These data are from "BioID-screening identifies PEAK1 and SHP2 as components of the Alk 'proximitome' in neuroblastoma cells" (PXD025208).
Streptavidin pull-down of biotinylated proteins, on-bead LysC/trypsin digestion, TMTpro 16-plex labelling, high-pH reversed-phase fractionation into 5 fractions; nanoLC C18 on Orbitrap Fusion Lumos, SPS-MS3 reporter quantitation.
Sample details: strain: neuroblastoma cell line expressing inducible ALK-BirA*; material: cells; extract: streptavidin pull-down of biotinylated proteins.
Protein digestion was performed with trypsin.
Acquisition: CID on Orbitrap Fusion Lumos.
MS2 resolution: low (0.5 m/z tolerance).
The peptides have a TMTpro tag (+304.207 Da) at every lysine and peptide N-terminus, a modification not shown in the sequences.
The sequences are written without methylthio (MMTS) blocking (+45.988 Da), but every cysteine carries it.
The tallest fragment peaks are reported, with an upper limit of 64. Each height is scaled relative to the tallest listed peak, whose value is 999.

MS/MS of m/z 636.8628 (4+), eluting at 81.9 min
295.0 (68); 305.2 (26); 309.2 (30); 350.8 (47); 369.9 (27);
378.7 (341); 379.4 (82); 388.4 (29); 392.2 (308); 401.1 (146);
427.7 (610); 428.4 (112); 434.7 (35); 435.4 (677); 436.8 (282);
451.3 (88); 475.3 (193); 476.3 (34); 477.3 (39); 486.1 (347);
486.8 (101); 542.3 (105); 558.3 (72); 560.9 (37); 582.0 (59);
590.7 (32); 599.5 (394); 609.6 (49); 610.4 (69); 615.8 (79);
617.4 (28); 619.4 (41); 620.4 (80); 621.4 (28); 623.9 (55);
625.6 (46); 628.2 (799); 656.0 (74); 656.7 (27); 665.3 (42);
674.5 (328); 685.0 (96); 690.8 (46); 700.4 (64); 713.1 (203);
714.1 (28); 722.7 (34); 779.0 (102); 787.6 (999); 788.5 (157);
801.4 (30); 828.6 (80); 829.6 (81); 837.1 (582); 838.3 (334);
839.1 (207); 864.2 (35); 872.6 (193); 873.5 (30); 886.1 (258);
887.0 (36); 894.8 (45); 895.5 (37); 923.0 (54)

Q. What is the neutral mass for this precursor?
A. Subtract 1.00728 from the m/z and multiply the result by 4: 2543.422 Da.

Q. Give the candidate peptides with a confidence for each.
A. {"GLPQTAVCNLNITLPAHK": "high"}

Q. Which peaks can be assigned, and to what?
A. [(378.7, "y4^2"), (435.4, "y5^2"), (436.8, "b6^2"), (451.3, "y1"), (475.3, "b2"), (476.3, "b2 M+1"), (486.1, "y6^2"), (542.3, "y7^2"), (599.5, "y8^2"), (656.0, "y9^2"), (674.5, "b10^2"), (700.4, "b4"), (713.1, "y10^2"), (787.6, "y11^2"), (801.4, "b5"), (829.6, "b13-18^2"), (837.1, "y12^2"), (838.3, "b13^2"), (872.6, "b6 or y13^2"), (886.1, "b14-18^2"), (923.0, "y14^2")]

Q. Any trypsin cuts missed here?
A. No missed sites.

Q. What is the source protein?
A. Ankyrin-3 (ANK3, Q12955), residues 1423 to 1440.

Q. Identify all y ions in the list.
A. y1, y4, y5, y6, y7, y8, y9, y10, y11, y12 and y14.